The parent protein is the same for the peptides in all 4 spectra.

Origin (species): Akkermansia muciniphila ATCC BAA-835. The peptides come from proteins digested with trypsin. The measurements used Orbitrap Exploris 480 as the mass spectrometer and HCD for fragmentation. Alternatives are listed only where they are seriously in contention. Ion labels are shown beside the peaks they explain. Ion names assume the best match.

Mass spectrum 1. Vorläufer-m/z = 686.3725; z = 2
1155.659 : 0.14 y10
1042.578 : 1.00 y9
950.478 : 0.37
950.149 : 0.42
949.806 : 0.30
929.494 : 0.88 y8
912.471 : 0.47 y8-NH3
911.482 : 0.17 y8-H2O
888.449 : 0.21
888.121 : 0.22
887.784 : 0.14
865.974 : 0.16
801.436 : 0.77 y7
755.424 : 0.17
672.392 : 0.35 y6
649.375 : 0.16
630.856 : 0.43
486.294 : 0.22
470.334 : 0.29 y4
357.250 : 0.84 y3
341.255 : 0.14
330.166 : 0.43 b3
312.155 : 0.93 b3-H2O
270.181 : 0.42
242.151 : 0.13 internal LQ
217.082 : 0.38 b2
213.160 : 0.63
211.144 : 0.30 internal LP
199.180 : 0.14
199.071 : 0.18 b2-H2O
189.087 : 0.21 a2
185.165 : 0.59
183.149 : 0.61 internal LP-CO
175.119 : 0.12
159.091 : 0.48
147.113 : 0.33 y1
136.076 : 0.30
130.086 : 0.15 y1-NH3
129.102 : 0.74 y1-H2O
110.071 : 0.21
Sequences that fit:
- DTILQESDLPIK: 0.99

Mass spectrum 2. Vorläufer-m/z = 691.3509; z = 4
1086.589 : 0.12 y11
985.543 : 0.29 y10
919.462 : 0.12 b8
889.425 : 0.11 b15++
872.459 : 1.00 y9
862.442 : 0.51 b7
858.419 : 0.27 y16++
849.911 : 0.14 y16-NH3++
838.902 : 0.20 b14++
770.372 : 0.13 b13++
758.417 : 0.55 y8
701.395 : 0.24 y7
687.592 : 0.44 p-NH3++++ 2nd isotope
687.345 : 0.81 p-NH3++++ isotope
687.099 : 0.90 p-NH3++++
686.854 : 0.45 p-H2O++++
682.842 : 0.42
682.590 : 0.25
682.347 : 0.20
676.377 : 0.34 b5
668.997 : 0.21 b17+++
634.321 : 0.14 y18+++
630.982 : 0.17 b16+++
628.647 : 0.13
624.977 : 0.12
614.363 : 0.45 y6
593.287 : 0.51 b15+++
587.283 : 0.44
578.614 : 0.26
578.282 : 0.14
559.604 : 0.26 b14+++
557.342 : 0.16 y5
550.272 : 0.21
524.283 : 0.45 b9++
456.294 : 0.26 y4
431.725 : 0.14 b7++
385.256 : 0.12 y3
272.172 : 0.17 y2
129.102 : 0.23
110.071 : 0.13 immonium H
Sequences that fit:
- LRYKDADGKNQFCHTLNGSGTALPR: 0.99

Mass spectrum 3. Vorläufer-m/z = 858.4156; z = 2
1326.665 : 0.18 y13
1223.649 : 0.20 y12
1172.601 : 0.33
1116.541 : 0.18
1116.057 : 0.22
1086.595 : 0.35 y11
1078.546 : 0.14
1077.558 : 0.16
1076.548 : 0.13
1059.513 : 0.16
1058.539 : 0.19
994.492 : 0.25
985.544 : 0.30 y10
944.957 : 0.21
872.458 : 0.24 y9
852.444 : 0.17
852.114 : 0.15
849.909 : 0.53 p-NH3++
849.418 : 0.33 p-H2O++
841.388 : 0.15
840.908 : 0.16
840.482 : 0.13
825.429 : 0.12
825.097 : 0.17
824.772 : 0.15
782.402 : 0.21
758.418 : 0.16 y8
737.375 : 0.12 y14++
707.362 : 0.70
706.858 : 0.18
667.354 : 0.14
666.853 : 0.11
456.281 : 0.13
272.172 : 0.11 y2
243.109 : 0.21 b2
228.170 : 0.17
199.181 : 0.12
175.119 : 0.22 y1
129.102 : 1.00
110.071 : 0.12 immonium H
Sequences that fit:
- NQFCHTLNGSGTALPR: 0.99

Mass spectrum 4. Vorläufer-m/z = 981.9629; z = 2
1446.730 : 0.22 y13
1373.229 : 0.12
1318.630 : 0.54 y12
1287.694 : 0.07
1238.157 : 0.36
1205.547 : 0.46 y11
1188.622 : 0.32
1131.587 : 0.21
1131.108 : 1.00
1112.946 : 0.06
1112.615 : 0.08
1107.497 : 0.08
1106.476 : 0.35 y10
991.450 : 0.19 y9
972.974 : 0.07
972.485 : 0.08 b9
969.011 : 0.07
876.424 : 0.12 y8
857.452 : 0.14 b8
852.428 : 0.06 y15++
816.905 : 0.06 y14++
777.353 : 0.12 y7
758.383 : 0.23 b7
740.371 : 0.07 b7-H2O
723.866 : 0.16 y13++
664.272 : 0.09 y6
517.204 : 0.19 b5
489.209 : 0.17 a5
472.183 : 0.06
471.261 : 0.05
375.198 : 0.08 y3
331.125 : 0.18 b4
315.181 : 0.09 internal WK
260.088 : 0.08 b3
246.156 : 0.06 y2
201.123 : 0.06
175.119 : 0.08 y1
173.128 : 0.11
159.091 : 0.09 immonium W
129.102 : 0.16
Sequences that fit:
- SGDAWKLVDDVLACDEAR: 0.99

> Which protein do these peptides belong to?
Serine--tRNA ligase (serS, B2UPP6).

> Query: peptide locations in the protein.
SGDAWKLVDDVLACDEAR (22-39), DTILQESDLPIK (242-253), LRYKDADGKNQFCHTLNGSGTALPR (366-390), NQFCHTLNGSGTALPR (375-390).

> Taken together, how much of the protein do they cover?
Sequence coverage: 55/426 residues, 13%.